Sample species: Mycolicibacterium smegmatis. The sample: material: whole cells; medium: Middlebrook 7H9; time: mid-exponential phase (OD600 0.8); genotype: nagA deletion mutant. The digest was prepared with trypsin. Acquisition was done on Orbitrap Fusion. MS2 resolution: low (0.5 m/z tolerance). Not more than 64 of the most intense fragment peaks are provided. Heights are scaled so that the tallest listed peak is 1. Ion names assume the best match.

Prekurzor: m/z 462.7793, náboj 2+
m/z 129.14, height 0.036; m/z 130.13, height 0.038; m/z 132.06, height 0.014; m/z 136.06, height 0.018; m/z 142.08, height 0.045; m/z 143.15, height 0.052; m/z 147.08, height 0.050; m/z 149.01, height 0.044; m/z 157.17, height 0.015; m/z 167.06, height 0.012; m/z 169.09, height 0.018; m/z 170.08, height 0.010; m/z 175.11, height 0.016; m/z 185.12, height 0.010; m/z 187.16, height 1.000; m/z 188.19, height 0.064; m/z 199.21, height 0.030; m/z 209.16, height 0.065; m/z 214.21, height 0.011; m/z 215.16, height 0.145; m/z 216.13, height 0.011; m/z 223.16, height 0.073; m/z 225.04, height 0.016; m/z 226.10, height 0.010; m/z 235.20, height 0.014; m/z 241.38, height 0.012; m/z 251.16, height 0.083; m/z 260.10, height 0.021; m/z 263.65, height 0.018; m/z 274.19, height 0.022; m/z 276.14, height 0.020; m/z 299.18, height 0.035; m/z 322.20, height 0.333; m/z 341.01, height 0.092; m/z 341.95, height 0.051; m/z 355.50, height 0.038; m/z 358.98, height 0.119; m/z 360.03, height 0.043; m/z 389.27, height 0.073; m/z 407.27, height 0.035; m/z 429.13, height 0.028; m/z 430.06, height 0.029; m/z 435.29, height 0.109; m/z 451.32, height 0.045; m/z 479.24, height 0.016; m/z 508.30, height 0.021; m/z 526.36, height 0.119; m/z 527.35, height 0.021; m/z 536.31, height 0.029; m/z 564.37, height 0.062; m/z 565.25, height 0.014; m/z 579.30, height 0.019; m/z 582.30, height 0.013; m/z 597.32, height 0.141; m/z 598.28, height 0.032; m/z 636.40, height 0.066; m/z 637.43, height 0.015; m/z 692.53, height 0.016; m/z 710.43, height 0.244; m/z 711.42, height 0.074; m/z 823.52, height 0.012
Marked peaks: y_1 (147.08), y_3 (389.27), y_4 (526.36), y_5 (597.32), y_5²⁺ (299.18), y_6 (710.43), b_2 (215.16), b_5 (536.31), y_1-H2O (129.14), y_1-NH3 (130.13), a_2 (187.16), y_4 13C (527.35), y_5 13C (598.28), y_6 13C (711.42)
Sequences that fit:
#1 TIIAHLEK (secure)
Molecular formula: C42H73N11O12
Calculated mass: 923.5440 Da
From protein: Ribose-5-phosphate isomerase B (MSMEI_4566, I7FQK1)
Position in protein: 17-24
Observed mass: 923.544 Da